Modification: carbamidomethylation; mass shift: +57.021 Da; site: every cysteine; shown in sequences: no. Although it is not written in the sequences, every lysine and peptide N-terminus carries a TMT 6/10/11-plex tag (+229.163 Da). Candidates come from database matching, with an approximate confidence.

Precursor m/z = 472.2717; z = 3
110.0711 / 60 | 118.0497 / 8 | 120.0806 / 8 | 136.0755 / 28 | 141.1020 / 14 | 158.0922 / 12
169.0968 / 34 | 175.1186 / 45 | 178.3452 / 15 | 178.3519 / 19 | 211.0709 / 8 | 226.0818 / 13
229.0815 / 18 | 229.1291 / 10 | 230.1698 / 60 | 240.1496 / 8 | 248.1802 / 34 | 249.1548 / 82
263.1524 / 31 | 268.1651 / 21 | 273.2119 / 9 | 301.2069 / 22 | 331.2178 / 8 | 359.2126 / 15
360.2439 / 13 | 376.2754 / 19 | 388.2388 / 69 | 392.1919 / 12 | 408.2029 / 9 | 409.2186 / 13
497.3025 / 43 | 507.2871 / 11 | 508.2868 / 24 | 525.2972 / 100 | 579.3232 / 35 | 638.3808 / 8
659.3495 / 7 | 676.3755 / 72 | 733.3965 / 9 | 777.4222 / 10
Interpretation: ASHLTPAVYAR
Probability: 99%
Also possible: none
Elemental formula: C61[13C]4H104N17[15N]O17 | Monoisotopic mass: 1413.7931 Da | Precursor error: +0.1 ppm | Peptide ends: one end was not made by the enzyme
Marked peaks: 175.1186 [y1]; 409.2186 [y3]; 508.2868 [y4]; 579.3232 [y5]; 676.3755 [y6]; 777.4222 [y7]; 301.2069 [b1]; 388.2388 [b2]; 525.2972 [b3]; 263.1524 [b3²⁺]; 638.3808 [b4]; 158.0922 [y1-NH3]; 229.1291 [y2-NH3]; 392.1919 [y3-NH3]; 659.3495 [y6-NH3]; 507.2871 [b3-H2O]; 273.2119 [a1]; 360.2439 [a2]; 497.3025 [a3]; 141.1020 [int PA-CO]; 169.0968 [int PA]; 268.1651 [int PAV]; 110.0711 [H immonium]; 136.0755 [Y immonium]; 230.1698 [tag ion]

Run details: Species listed for the study: Homo sapiens and Mus musculus. Experimental condition: material: patient-derived xenograft tumor; clinical group: ER-positive breast cancer; fraction: 04. Proteolysis was carried out with trypsin. The peptide ions were fragmented by HCD; the mass spectrometer was LTQ Orbitrap.